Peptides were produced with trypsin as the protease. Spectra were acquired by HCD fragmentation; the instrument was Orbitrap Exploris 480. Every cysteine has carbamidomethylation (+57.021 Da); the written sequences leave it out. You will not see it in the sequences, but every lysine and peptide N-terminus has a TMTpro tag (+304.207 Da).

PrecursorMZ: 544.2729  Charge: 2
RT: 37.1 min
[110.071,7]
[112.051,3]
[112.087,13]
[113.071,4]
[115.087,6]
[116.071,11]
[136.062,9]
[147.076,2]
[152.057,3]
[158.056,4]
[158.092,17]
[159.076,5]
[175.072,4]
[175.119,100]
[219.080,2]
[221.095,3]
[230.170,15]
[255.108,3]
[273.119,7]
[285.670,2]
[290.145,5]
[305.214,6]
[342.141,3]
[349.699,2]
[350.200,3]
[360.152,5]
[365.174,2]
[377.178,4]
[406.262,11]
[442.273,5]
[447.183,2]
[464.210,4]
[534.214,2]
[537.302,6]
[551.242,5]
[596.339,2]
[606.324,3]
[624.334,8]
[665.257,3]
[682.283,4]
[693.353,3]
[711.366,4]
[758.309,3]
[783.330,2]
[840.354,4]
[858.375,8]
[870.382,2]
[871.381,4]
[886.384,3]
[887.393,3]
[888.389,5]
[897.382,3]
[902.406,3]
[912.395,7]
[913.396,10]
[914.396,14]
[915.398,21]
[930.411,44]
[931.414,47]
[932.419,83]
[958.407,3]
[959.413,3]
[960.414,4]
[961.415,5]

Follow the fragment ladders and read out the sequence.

The neutral mass calculated from the precursor m/z 544.2729 and charge 2+ is 1086.531 Da.

y series | from C-terminus | start H2O + H+ (19.018):
y1 175.119: +156.101 = R
y2 290.145: +115.026 = D
y3 377.178: +87.033 = S
y4 464.210: +87.032 = S
y5 551.242: +87.032 = S
y6 682.283: +131.041 = M
Delta mass, final y ion to intact peptide (MH+): 405.26 = T with the terminal +304.21

b ladder as read from the N-terminus, with a proton (1.007) as the base:
b1 406.262: +405.255 = T with the terminal +304.21
b2 537.302: +131.040 = M
b3 624.334: +87.032 = S
b4 711.366: +87.032 = S
Going from the last b ion to the whole peptide (MH+ minus water): 358.16 = a gap (residues unknown)

The matched peptide is TMSSSDR, calculated mass 1086.530 Da.

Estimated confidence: 99%
Ion assignments: 112.087 [immonium R-NH3], 158.092 [y1-NH3], 175.119 [y1], 273.119 [y2-NH3], 290.145 [y2], 305.214 [tag ion], 360.152 [y3-NH3], 377.178 [y3], 406.262 [b1], 447.183 [y4-NH3], 464.210 [y4], 534.214 [y5-NH3], 537.302 [b2], 551.242 [y5], 596.339 [a3], 606.324 [b3-H2O], 624.334 [b3], 665.257 [y6-NH3], 682.283 [y6], 693.353 [b4-H2O], 711.366 [b4]